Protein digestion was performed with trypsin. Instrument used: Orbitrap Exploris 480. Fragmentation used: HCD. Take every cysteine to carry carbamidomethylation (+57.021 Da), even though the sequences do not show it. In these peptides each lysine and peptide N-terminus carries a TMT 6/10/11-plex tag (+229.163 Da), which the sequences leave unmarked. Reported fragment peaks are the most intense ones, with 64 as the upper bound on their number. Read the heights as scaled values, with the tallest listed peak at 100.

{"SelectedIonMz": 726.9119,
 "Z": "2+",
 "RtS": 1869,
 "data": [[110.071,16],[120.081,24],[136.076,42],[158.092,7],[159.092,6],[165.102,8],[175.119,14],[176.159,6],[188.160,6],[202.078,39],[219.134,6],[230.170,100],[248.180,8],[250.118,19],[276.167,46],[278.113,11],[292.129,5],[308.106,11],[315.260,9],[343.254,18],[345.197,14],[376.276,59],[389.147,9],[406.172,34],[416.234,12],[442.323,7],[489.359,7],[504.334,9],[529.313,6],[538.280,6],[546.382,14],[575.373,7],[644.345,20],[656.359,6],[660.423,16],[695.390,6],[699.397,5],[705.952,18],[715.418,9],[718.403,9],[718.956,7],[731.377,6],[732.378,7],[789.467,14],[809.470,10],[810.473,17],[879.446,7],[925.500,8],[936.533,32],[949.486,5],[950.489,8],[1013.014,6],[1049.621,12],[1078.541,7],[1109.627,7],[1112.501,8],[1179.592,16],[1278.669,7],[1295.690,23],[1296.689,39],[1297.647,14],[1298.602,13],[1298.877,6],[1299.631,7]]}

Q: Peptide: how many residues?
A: Peptide length = 9 residues.

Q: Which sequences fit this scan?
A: DALN[Deamidated]SFAQK (firm)

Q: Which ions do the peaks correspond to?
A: 230.170 whole tag, 376.276 y1, 120.081 imm(F), 644.345 b4, 345.197 b1, 416.234 b2, 809.470 y5, 504.334 y2, 575.373 y3, 529.313 b3, 731.377 b5, 949.486 b7